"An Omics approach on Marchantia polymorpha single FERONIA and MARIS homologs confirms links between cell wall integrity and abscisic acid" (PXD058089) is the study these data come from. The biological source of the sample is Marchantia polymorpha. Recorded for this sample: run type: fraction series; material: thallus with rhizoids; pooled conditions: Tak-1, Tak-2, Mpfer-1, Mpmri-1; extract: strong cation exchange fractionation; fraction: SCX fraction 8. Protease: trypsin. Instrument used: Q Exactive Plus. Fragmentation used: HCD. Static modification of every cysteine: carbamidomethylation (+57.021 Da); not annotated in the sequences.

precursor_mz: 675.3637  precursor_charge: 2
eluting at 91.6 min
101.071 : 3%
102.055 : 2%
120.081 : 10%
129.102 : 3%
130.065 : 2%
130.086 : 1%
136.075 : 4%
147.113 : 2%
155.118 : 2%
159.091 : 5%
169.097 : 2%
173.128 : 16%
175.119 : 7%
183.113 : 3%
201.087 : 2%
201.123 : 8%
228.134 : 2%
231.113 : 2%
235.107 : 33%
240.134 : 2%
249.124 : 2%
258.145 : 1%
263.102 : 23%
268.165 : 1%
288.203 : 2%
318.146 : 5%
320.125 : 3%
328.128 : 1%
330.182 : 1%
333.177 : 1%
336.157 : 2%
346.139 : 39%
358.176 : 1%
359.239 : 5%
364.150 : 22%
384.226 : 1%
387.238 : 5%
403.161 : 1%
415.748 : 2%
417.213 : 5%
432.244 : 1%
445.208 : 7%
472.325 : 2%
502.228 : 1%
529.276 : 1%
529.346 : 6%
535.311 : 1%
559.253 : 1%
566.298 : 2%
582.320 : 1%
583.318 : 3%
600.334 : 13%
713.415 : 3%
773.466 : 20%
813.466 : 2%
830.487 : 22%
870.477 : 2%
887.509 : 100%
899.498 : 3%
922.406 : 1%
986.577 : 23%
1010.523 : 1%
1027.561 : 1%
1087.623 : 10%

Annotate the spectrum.
120.08 F immonium, 173.13 TV-CO internal, 175.12 y1, 183.11 TV-H2O internal, 201.12 TV internal, 231.11 FT-H2O internal, 235.11 a2, 240.13 TVG-H2O internal, 249.12 FT internal, 258.15 TVG internal, 263.10 b2, 288.20 y2, 336.16 a3, 346.14 b3-H2O, 359.24 y3, 364.15 b3, 387.24 y7²⁺, 415.75 y8²⁺, 445.21 b4-H2O, 472.33 y4, 502.23 b5-H2O, 529.35 y5, 535.31 y11-H2O²⁺, 559.25 b6-H2O, 773.47 y7, 813.47 y8-NH3, 830.49 y8, 870.48 y9-NH3, 887.51 y9, 986.58 y10, 1087.62 y11

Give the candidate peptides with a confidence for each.
DFTVGGPFGLALR 99%

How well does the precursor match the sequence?
Theoretical m/z 675.3642; mass error -0.8 ppm.